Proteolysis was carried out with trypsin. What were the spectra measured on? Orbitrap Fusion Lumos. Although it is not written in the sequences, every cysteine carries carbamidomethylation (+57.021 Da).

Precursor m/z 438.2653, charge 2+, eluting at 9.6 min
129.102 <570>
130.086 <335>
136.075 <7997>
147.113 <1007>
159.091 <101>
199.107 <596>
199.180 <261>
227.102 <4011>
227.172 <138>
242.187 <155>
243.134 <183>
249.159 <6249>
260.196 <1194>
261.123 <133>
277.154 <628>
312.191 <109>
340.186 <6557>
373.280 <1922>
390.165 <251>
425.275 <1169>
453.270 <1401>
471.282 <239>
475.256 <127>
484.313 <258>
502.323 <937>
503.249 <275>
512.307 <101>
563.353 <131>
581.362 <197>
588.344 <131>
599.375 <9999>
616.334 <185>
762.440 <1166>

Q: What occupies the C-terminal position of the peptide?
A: K, that is, lysine.

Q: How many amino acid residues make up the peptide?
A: 7 residues in total.

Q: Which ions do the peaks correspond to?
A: 599.375 (y5) | 136.075 (Imm-Y) | 340.186 (PEL internal) | 249.159 (a2) | 227.102 (PE internal) | 373.280 (y3) | 453.270 (PELL internal) | 260.196 (y2) | 762.440 (y6) | 147.113 (y1) | 502.323 (y4) | 277.154 (b2) | 199.107 (PE-CO internal) | 129.102 (y1-H2O) | 130.086 (y1-NH3) | 503.249 (b4) | 484.313 (y4-H2O) | 390.165 (YPE internal) | 581.362 (y5-H2O) | 616.334 (b5) | 243.134 (EL internal) | 242.187 (y2-H2O) | 261.123 (YP internal) | 475.256 (a4)

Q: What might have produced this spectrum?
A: {"IYPELLK": "very high"}

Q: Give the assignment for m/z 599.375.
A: Ion y5 is the peak at m/z 599.375: the last 5 residues (PELLK), charge 1+.

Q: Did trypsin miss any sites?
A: Missed cleavages: none.